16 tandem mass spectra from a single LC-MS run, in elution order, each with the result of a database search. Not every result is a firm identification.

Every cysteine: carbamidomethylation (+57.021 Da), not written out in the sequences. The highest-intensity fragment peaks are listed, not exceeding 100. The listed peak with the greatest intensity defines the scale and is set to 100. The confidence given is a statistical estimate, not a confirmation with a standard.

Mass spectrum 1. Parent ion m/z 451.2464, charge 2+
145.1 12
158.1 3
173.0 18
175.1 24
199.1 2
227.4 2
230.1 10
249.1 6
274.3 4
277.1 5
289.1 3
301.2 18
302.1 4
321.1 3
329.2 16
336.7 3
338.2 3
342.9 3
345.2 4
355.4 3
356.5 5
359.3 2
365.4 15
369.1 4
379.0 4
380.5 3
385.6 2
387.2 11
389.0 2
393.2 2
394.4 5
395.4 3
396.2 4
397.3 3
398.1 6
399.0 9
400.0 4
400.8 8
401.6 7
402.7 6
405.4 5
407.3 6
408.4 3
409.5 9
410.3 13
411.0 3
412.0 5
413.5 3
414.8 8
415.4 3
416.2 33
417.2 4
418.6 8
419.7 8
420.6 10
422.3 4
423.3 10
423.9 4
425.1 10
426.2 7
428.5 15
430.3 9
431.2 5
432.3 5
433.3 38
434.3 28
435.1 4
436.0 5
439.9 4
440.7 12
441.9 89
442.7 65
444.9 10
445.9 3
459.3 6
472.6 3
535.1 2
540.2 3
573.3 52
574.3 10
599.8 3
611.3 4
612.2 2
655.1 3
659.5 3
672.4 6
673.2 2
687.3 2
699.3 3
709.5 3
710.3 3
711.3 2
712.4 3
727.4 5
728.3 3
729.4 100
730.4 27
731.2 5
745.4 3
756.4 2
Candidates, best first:
1. TAGVNNAVR	99%
Modifications: none; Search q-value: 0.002
Peak labels: 145.1 = a2, 158.1 = y1-NH3, 173.0 = b2, 175.1 = y1, 230.1 = b3, 274.3 = y2, 301.2 = a4, 329.2 = b4, 345.2 = y3, 365.4 = y7++, 441.9 = precursor-H2O++, 459.3 = y4, 540.2 = b6-NH3, 573.3 = y5, 574.3 = y5 isotope, 611.3 = b7-NH3, 672.4 = y6, 673.2 = y6 isotope, 712.4 = y7-NH3, 727.4 = b8, 729.4 = y7, 730.4 = y7 isotope

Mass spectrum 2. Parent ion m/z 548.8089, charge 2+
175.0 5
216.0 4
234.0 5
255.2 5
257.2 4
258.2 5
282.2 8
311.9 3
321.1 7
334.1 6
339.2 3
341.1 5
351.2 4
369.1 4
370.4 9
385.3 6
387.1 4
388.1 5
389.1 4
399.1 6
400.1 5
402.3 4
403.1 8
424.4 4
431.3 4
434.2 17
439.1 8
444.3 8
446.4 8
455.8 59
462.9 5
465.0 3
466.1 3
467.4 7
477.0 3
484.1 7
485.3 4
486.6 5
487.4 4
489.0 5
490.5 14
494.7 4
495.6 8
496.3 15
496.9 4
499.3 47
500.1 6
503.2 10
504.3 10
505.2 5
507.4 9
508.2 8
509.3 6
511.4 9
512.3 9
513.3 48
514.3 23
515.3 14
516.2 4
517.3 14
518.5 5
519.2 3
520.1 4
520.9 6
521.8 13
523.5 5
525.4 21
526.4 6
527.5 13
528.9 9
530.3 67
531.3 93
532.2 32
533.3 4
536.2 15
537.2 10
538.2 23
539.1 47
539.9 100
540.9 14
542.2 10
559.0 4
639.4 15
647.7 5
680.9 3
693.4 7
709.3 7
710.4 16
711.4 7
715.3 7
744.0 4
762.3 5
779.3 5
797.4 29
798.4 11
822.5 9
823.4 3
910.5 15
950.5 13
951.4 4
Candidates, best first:
1. VSLSANHLQK	99%
Modifications: none; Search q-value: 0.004
Peak labels: 257.2 = y2-H2O, 258.2 = y2-NH3, 282.2 = b3-H2O, 369.1 = b4-H2O, 387.1 = b4, 455.8 = y8++, 499.3 = y9++, 507.4 = y4-H2O, 525.4 = y4, 526.4 = y4 isotope, 539.9 = precursor-H2O++, 639.4 = y5, 693.4 = y6-NH3, 709.3 = b7, 710.4 = y6, 711.4 = y6 isotope, 797.4 = y7, 798.4 = y7 isotope, 822.5 = b8, 823.4 = b8 isotope, 910.5 = y8, 950.5 = b9, 951.4 = b9 isotope

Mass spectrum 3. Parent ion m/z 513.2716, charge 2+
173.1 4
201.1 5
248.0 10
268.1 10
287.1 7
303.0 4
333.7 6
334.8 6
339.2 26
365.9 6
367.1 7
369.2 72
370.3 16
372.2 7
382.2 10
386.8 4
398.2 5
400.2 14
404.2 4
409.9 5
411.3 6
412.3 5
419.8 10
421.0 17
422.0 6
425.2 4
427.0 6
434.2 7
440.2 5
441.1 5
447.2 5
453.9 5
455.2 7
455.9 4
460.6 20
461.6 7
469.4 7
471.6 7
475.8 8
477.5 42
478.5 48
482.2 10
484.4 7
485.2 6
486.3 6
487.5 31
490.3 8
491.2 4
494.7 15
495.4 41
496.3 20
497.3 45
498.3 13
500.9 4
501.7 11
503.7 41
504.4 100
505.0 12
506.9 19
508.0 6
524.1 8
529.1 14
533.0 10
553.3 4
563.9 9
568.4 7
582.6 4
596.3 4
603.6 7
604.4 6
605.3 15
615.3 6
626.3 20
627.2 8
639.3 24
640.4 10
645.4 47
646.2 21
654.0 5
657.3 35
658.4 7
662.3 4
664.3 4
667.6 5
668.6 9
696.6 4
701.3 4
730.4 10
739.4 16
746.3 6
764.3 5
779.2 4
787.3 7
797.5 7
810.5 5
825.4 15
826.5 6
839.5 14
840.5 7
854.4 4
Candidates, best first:
1. TGGALEGAPPR	98%
Modifications: none; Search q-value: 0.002
Peak labels: 287.1 = b4, 369.2 = y3, 382.2 = b5-H2O, 400.2 = b5, 440.2 = y4, 497.3 = y5, 498.3 = y5 isotope, 504.4 = precursor-H2O++, 529.1 = b6, 626.3 = y6, 627.2 = y6 isotope, 639.3 = b8-H2O, 640.4 = b8-H2O isotope, 657.3 = b8, 658.4 = b8 isotope, 739.4 = y7, 810.5 = y8

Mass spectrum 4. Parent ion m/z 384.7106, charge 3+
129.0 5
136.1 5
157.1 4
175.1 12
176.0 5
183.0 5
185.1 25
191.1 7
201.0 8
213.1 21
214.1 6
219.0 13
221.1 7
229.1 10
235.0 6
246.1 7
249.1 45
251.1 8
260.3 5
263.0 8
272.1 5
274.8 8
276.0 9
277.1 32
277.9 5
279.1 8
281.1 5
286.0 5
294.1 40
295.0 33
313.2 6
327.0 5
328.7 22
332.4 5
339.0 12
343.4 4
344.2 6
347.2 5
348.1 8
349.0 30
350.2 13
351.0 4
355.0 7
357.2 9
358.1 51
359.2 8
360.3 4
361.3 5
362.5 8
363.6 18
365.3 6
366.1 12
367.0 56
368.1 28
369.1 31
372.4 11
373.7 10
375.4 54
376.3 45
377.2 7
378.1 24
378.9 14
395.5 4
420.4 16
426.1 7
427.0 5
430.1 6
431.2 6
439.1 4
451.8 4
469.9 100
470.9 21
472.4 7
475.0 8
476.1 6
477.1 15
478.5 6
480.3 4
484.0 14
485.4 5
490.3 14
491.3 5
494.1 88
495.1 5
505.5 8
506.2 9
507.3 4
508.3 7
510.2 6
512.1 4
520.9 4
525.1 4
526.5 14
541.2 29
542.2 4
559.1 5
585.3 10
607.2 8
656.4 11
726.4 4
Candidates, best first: none found

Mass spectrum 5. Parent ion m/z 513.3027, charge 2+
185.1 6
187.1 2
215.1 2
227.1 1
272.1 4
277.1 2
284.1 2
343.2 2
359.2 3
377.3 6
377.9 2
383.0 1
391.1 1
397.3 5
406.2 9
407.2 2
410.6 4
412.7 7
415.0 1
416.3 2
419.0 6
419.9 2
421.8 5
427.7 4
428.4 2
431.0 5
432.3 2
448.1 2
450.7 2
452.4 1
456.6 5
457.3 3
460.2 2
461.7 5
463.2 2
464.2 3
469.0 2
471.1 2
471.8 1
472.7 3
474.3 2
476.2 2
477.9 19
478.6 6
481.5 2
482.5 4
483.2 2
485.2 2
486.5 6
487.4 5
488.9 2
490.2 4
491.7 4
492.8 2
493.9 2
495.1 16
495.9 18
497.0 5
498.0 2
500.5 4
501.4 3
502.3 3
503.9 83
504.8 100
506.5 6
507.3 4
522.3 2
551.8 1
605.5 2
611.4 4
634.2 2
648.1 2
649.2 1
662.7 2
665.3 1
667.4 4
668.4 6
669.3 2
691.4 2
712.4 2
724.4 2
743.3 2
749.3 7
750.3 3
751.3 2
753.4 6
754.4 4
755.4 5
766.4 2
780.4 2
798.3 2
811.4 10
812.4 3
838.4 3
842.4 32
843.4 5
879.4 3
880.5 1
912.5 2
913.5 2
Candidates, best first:
1. LTSIHDVLK	95%
Modifications: none; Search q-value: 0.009
Peak labels: 215.1 = b2, 359.2 = y3, 406.2 = y7++, 474.3 = y4, 503.9 = precursor-H2O++, 611.4 = y5, 667.4 = b6, 724.4 = y6, 766.4 = b7, 811.4 = y7, 812.4 = y7 isotope, 879.4 = b8, 880.5 = b8 isotope

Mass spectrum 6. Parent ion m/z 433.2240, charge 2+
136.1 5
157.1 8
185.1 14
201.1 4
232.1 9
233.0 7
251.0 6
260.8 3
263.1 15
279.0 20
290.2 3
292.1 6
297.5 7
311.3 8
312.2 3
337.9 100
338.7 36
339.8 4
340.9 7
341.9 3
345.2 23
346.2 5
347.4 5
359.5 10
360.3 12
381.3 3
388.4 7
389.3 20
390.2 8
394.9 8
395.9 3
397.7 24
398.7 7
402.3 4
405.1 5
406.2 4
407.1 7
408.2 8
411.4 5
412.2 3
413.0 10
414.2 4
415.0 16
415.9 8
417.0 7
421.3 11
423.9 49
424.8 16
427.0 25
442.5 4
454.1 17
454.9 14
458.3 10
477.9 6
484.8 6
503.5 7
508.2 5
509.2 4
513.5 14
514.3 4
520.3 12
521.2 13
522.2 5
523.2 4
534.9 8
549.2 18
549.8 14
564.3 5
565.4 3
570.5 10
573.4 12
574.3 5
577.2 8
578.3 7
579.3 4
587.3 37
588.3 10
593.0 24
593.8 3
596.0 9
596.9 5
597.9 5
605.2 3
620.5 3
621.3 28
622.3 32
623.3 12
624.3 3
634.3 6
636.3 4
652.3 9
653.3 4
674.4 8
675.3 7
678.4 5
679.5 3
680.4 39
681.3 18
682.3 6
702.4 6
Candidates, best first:
1. YDELLGR	65%
Peak labels: 232.1 = y2, 251.0 = a2, 279.0 = b2, 345.2 = y3, 408.2 = b3, 423.9 = precursor-H2O++, 458.3 = y4, 521.2 = b4, 522.2 = b4 isotope, 587.3 = y5, 588.3 = y5 isotope, 634.3 = b5, 702.4 = y6

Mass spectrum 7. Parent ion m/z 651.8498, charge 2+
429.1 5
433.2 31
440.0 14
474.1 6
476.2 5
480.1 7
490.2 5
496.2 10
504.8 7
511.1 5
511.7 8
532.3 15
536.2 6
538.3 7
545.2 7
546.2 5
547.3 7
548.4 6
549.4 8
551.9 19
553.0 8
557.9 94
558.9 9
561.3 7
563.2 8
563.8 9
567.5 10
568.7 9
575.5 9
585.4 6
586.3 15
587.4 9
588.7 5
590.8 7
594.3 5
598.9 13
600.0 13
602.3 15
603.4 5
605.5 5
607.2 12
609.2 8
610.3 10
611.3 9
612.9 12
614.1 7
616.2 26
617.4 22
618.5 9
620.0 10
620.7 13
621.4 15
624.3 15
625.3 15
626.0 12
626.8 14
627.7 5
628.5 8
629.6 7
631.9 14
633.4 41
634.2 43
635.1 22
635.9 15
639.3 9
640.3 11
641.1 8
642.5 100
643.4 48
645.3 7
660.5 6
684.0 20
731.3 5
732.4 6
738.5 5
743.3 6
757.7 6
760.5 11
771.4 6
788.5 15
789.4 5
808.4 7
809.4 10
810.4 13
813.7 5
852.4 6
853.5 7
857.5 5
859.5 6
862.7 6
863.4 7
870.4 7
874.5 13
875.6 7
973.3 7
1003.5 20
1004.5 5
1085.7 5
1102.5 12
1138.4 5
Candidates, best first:
1. VTVENDLVSQAK	98%
Modifications: none; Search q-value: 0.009
Peak labels: 433.2 = y4, 532.3 = y5, 551.9 = y10++, 602.3 = y11++, 640.3 = b6-H2O, 642.5 = precursor-H2O++, 645.3 = y6, 760.5 = y7, 771.4 = b7, 852.4 = b8-H2O, 853.5 = b8-NH3, 857.5 = y8-NH3, 870.4 = b8, 874.5 = y8, 875.6 = y8 isotope, 1003.5 = y9, 1004.5 = y9 isotope, 1102.5 = y10

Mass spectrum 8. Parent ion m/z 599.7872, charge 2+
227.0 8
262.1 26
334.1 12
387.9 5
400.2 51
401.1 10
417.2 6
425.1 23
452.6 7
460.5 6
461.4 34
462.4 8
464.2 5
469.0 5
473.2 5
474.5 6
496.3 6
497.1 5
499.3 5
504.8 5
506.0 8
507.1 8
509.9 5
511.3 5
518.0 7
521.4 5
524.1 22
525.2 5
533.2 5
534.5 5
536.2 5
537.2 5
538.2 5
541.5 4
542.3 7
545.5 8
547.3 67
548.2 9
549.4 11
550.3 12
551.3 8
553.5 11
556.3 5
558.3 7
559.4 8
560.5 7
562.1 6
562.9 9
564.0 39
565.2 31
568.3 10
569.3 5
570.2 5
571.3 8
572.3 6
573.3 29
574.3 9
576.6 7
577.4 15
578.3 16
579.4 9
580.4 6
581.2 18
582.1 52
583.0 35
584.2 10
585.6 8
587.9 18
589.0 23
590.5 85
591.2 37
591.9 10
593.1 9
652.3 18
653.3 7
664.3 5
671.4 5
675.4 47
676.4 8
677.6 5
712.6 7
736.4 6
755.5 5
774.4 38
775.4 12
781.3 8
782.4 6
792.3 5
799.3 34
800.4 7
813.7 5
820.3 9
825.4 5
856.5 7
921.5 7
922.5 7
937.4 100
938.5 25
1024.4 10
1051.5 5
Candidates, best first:
1. TCYVQFPQR	95%
Modifications: only the fixed ones; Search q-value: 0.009
Peak labels: 262.1 = b2, 400.2 = y3, 401.1 = y3 isotope, 425.1 = b3, 496.3 = a4, 524.1 = b4, 525.2 = b4 isotope, 547.3 = y4, 548.2 = y4 isotope, 549.4 = y8++, 590.5 = precursor-H2O++, 652.3 = b5, 653.3 = b5 isotope, 675.4 = y5, 676.4 = y5 isotope, 774.4 = y6, 775.4 = y6 isotope, 781.3 = b6-H2O, 799.3 = b6, 800.4 = b6 isotope, 937.4 = y7, 938.5 = y7 isotope, 1024.4 = b8

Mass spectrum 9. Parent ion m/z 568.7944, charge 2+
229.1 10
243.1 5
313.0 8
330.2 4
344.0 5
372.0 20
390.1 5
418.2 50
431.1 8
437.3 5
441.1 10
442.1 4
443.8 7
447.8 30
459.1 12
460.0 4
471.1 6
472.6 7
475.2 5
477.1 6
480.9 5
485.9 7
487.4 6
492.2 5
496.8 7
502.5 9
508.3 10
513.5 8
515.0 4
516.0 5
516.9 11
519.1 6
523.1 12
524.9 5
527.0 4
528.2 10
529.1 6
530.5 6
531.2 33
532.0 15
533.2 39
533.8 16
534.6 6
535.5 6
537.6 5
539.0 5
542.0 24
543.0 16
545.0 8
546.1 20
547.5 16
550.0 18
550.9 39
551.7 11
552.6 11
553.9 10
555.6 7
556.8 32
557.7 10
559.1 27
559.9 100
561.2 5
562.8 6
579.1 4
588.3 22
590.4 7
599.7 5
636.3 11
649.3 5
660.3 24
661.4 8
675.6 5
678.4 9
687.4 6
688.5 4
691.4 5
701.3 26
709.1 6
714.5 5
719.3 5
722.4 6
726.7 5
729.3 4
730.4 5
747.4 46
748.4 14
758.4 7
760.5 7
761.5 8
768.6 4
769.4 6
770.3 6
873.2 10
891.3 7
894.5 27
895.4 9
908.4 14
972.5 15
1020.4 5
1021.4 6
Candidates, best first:
1. ELFSELGDVK	90%
Modifications: none; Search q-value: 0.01
Peak labels: 229.1 = y2-NH3, 243.1 = b2, 390.1 = b3, 418.2 = y4, 447.8 = y8++, 477.1 = b4, 531.2 = y5, 559.9 = precursor-H2O++, 588.3 = b5-H2O, 660.3 = y6, 661.4 = y6 isotope, 691.4 = a6, 701.3 = b6-H2O, 719.3 = b6, 730.4 = y7-NH3, 747.4 = y7, 748.4 = y7 isotope, 891.3 = b8, 894.5 = y8, 895.4 = y8 isotope, 972.5 = b9-H2O

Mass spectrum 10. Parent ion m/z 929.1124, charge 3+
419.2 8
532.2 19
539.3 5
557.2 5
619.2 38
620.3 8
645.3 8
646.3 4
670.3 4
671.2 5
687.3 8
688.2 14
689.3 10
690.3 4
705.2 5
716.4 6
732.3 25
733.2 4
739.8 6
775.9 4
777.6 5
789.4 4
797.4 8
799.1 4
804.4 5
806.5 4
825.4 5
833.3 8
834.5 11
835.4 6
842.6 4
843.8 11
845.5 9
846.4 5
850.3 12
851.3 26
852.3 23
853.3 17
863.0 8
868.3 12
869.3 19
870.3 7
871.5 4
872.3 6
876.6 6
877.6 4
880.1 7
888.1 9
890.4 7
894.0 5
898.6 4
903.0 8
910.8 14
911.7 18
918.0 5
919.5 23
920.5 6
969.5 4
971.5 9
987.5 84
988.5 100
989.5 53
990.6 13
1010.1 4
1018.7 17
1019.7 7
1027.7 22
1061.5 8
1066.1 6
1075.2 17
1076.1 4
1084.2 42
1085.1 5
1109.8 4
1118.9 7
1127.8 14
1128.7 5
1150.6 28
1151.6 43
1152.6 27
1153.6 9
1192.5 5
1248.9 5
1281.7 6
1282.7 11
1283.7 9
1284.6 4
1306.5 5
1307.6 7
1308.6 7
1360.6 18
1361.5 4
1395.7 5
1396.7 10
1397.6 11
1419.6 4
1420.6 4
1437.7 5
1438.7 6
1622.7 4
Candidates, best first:
1. VASTHPLAVTNCNIDMESLISDQNR	98%
Modifications: only the fixed ones; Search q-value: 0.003
Peak labels: 532.2 = y4, 619.2 = y5, 620.3 = y5 isotope, 688.2 = b7-H2O, 732.3 = y6, 733.2 = y6 isotope, 739.8 = b14++, 777.6 = b8, 797.4 = b15++, 845.5 = y7, 846.4 = y7 isotope, 863.0 = b16++, 876.6 = b9, 877.6 = b9 isotope, 1018.7 = b19-H2O++, 1027.7 = b19++, 1061.5 = y9, 1075.2 = b20-H2O++, 1084.2 = b20++, 1127.8 = b21++, 1192.5 = y10, 1307.6 = y11, 1308.6 = y11 isotope, 1420.6 = y12

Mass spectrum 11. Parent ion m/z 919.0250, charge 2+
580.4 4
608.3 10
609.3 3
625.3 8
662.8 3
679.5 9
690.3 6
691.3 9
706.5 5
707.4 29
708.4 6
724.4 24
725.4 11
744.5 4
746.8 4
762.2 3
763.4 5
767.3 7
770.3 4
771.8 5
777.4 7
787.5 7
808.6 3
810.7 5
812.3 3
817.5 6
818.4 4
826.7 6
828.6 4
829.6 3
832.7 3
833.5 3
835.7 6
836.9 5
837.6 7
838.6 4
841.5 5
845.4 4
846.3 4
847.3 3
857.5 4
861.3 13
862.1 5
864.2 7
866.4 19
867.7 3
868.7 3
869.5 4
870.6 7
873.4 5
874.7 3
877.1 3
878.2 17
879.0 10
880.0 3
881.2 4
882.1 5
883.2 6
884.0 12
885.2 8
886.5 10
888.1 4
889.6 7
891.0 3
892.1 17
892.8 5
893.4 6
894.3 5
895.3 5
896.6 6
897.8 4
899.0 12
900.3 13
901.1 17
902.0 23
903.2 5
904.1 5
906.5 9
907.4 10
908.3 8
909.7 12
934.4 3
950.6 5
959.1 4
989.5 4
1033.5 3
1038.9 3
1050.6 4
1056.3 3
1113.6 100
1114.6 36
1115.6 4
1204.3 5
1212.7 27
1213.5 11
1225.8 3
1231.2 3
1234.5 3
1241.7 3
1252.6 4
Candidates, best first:
1. LAVNNIVPQTPSEITLK	95%
Modifications: none; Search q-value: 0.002
Peak labels: 608.3 = b6-NH3, 609.3 = b6-NH3 isotope, 625.3 = b6, 690.3 = y6, 707.4 = b7-NH3, 708.4 = b7-NH3 isotope, 724.4 = b7, 725.4 = b7 isotope, 787.5 = y7, 1033.5 = b10-NH3, 1050.6 = b10, 1113.6 = y10, 1114.6 = y10 isotope, 1212.7 = y11, 1213.5 = y11 isotope

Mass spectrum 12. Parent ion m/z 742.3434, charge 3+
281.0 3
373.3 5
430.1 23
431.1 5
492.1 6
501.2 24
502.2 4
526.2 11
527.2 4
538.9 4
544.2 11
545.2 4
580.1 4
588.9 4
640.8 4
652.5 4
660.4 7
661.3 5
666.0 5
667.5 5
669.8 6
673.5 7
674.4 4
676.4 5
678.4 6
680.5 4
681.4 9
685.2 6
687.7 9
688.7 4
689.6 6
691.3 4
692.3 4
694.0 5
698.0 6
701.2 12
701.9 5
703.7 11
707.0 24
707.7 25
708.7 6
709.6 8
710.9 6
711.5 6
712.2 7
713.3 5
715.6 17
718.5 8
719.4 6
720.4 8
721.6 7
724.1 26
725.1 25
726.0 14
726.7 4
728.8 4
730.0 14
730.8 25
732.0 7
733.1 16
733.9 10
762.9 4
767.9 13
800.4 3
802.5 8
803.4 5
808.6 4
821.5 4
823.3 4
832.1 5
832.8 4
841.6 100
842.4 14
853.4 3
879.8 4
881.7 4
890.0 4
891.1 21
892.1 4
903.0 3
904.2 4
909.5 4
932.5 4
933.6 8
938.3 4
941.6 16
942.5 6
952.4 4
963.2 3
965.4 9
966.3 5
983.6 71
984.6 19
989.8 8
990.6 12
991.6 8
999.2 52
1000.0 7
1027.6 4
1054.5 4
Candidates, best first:
1. DLDTVFENDFHNPTFSAGAK	95%
Modifications: none; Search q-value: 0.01
Peak labels: 526.2 = b5-H2O, 527.2 = b5-H2O isotope, 544.2 = b5, 545.2 = b5 isotope, 681.4 = y7, 691.3 = b6, 703.7 = y13++, 715.6 = b12-H2O++, 724.1 = b12++, 767.9 = y14++, 841.6 = y15++, 891.1 = y16++, 941.6 = y17++, 999.2 = y18++

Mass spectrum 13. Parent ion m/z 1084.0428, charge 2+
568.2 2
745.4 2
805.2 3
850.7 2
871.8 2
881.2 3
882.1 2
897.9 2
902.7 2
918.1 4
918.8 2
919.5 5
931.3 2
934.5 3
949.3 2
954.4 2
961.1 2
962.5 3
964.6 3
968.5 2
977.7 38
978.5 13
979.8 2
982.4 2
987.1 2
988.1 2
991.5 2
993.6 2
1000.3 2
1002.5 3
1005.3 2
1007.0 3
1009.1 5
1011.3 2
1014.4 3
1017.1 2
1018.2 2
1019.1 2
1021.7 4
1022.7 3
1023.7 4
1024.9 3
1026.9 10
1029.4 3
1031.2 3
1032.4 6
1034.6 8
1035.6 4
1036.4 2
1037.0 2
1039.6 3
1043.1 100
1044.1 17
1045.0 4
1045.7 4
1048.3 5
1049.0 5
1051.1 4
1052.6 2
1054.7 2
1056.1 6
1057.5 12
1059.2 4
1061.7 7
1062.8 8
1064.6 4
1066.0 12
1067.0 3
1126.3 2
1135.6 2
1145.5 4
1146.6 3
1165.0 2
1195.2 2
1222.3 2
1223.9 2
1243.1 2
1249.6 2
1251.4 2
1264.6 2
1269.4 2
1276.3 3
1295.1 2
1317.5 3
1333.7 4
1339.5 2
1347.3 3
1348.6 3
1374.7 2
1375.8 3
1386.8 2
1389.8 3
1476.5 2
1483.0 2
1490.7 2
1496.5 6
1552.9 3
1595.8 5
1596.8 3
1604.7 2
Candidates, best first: unknown

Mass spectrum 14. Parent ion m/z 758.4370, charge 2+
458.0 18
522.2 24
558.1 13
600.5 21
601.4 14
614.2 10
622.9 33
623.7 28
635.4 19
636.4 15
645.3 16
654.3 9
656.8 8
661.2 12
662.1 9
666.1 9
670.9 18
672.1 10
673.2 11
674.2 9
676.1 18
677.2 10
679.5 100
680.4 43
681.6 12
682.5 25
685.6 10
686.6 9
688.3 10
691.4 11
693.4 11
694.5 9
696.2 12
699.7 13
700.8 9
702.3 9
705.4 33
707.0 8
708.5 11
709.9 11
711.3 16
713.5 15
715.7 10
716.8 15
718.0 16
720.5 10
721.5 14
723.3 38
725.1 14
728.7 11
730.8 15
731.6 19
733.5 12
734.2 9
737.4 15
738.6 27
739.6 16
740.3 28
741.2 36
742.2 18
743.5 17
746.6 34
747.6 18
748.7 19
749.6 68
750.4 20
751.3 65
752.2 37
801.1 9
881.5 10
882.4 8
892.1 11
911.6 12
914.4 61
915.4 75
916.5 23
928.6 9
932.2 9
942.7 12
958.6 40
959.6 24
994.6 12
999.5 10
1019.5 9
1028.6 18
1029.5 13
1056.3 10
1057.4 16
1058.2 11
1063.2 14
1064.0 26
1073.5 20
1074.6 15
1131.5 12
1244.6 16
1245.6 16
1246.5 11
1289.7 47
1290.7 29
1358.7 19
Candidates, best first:
1. LLSEDPLLIDFLK	45%
2. ILSEDPLLIDFLK	45%
Leucine and isoleucine cannot be told apart here.
Peak labels, taking the likeliest candidate: 522.2 = y4, 558.1 = b5, 635.4 = y5, 749.6 = precursor-H2O++, 881.5 = b8, 958.6 = y8, 959.6 = y8 isotope, 994.6 = b9, 1073.5 = y9, 1074.6 = y9 isotope, 1289.7 = y11, 1290.7 = y11 isotope

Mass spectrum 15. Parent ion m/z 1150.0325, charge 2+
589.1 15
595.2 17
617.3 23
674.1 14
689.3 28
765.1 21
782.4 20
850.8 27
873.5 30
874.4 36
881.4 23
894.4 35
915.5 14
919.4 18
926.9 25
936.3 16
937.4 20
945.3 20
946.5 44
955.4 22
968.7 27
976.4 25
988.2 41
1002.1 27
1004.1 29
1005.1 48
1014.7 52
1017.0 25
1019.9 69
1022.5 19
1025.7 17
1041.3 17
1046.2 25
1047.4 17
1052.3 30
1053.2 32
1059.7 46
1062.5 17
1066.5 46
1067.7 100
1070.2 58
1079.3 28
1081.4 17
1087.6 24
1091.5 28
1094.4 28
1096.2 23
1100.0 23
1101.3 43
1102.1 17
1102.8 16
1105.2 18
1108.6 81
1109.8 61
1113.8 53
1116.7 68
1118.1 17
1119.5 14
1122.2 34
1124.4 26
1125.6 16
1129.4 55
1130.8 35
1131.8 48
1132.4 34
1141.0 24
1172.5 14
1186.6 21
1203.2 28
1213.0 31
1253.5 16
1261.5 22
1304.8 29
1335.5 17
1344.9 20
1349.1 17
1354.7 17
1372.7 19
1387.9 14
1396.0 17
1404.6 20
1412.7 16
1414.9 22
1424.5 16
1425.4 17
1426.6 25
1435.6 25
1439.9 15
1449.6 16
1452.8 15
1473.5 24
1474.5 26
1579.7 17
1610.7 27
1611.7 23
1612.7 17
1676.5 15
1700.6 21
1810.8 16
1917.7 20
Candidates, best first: no peptide assigned

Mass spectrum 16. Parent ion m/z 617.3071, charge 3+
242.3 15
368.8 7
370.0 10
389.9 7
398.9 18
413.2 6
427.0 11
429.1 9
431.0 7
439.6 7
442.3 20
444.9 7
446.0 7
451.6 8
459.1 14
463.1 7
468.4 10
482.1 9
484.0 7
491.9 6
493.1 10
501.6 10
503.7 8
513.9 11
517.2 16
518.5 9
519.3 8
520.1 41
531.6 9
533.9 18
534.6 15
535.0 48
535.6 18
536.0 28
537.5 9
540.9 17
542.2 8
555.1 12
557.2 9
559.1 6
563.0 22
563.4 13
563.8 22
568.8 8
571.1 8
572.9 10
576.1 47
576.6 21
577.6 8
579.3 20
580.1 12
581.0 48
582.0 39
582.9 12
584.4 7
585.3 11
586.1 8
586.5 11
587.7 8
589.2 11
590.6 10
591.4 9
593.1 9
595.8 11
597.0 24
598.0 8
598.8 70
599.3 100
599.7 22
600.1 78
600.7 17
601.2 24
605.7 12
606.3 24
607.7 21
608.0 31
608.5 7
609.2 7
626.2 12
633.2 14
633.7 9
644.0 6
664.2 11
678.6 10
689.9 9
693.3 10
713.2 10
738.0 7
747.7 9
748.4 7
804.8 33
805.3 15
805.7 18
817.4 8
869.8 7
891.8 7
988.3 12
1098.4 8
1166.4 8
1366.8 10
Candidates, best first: not identified

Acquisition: Protein cleavage by trypsin. Tandem mass spectra were obtained by CID. MS2 resolution: low (0.5 m/z tolerance).